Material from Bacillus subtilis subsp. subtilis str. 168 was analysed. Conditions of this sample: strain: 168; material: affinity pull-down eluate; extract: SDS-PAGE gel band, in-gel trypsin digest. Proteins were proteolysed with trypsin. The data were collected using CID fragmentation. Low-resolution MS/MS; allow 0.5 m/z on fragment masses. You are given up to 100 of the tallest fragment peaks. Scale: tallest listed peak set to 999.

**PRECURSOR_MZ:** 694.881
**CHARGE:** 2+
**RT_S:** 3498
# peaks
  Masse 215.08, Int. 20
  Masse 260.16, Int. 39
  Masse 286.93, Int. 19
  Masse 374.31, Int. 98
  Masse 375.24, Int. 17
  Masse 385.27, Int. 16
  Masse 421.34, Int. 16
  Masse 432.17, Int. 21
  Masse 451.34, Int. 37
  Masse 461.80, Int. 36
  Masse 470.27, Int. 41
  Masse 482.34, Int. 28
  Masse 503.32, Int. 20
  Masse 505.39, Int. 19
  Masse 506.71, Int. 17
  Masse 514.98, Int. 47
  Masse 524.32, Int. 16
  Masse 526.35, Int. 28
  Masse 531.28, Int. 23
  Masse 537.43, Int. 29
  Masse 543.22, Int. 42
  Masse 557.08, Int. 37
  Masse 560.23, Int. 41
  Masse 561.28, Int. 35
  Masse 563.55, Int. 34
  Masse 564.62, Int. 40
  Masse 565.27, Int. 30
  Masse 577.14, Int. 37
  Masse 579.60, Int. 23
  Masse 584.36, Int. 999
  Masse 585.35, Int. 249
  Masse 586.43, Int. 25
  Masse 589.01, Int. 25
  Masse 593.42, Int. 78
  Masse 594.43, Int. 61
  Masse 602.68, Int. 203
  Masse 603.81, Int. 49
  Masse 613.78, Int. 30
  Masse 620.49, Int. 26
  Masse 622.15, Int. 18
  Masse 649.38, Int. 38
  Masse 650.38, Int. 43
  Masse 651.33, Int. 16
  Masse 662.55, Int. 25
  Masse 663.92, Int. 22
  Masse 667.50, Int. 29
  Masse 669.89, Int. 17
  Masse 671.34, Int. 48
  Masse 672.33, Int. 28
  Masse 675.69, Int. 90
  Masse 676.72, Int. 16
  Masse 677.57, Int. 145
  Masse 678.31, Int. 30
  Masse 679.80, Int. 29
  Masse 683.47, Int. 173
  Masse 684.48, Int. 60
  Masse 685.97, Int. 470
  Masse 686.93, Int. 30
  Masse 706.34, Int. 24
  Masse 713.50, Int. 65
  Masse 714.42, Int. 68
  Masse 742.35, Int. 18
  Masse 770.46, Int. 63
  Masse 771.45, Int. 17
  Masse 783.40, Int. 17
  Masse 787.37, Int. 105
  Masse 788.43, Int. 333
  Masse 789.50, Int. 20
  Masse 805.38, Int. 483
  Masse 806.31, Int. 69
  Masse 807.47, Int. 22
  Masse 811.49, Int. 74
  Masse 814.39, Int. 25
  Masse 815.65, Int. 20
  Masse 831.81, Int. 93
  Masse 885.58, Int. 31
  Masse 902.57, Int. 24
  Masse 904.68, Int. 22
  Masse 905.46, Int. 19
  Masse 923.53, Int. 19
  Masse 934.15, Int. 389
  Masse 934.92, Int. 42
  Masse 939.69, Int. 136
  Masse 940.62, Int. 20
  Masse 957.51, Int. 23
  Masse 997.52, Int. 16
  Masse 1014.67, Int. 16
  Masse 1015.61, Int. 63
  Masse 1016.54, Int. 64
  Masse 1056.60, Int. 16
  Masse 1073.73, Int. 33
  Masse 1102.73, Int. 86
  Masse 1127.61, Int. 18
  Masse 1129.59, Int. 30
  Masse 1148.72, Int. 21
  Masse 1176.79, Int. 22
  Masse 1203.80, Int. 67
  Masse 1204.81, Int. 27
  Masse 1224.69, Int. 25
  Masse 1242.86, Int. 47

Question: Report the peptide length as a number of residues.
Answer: The peptide is 12 residues long.

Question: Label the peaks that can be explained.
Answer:
m/z 260.16: y2
m/z 374.31: y3
m/z 584.36: y5
m/z 683.47: y6
m/z 811.49: y7
m/z 939.69: y8
m/z 1102.73: y9
m/z 1203.80: y10
m/z 602.68: y10²⁺
m/z 706.34: b6
m/z 805.38: b7
m/z 902.57: b8
m/z 1015.61: b9
m/z 1129.59: b10
m/z 1242.86: b11
m/z 432.17: b4-H2O
m/z 560.23: b5-H2O
m/z 787.37: b7-H2O
m/z 788.43: b7-NH3
m/z 885.58: b8-NH3
m/z 1224.69: b11-H2O
m/z 685.97: prec-H2O²⁺
m/z 375.24: y3 13C
m/z 585.35: y5 13C
m/z 684.48: y6 13C
m/z 789.50: b7-NH3 13C
m/z 806.31: b7 13C
m/z 940.62: y8 13C
m/z 1204.81: y10 13C

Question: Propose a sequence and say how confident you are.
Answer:
1. GQTYQQVPINLK - 99%

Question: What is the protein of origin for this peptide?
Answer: Putative phage-related protein YobO (yobO, O34433), residues 516 to 527.